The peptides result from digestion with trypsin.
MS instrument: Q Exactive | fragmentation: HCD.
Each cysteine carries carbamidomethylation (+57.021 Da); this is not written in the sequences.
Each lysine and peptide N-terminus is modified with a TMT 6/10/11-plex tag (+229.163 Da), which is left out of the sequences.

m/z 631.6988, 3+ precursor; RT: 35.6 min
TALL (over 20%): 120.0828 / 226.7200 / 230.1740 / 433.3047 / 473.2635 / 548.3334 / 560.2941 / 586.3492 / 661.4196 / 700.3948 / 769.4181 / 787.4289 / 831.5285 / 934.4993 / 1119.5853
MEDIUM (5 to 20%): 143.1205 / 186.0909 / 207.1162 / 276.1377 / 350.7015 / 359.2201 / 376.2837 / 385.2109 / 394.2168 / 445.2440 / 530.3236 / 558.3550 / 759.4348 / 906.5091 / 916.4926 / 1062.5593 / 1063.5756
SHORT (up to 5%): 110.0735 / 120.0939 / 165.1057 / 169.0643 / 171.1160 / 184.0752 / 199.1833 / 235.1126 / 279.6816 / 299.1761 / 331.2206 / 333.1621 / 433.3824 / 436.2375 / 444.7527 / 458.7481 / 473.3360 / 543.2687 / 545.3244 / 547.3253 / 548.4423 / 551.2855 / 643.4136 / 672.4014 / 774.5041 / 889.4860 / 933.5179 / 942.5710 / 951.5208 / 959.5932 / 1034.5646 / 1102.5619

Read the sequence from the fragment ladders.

At charge 3+, a precursor m/z of 631.6988 gives a neutral mass of 1892.075 Da.

y series, read from the C-terminus, beginning at water plus a proton (19.018):
y1 376.2837: +357.2659 = K(+229.16)
y2 433.3047: +57.0210 = G
y3 548.3334: +115.0287 = D
y4 661.4196: +113.0862 = L/I
y5 774.5041: +113.0845 = L/I
y6 831.5285: +57.0244 = G
y7 959.5932: +128.0647 = Q
Remainder from the last y ion to MH+: 933.49 = an unread stretch

b ions, from the N-terminus, starting at a proton (1.007):
b1 359.2201: +358.2128 = E with the terminal +229.16
b2 473.2635: +114.0434 = N
b3 586.3492: +113.0857 = L/I
b4 700.3948: +114.0456 = N
b5 787.4289: +87.0341 = S
b6 934.4993: +147.0704 = F
b7 1062.5593: +128.0600 = Q
b8 1119.5853: +57.0260 = G

So the match is ENINSFQGLLDGK, and its mass works out to 1892.041 Da. Caveat: nothing in these steps tells L from I.

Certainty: confident, 99%
Peaks accounted for:
m/z 120.0828: Imm-F
m/z 143.1205: internal-GL-CO
m/z 171.1160: internal-GL
m/z 186.0909: internal-QG
m/z 207.1162: internal-SF-CO
m/z 230.1740: tag ion
m/z 235.1126: internal-SF
m/z 276.1377: internal-FQ
m/z 299.1761: internal-QGL
m/z 333.1621: internal-FQG
m/z 359.2201: b1
m/z 376.2837: y1
m/z 433.3047: y2
m/z 473.2635: b2
m/z 530.3236: y3-H2O
m/z 545.3244: y8-NH3^2
m/z 548.3334: y3
m/z 558.3550: a3
m/z 586.3492: b3
m/z 643.4136: y4-H2O
m/z 661.4196: y4
m/z 672.4014: a4
m/z 700.3948: b4
m/z 759.4348: a5
m/z 769.4181: b5-H2O
m/z 774.5041: y5
m/z 787.4289: b5
m/z 831.5285: y6
m/z 906.5091: a6
m/z 916.4926: b6-H2O
m/z 934.4993: b6
m/z 942.5710: y7-NH3
m/z 959.5932: y7
m/z 1034.5646: a7
m/z 1062.5593: b7
m/z 1063.5756: b7+i
m/z 1102.5619: b8-NH3
m/z 1119.5853: b8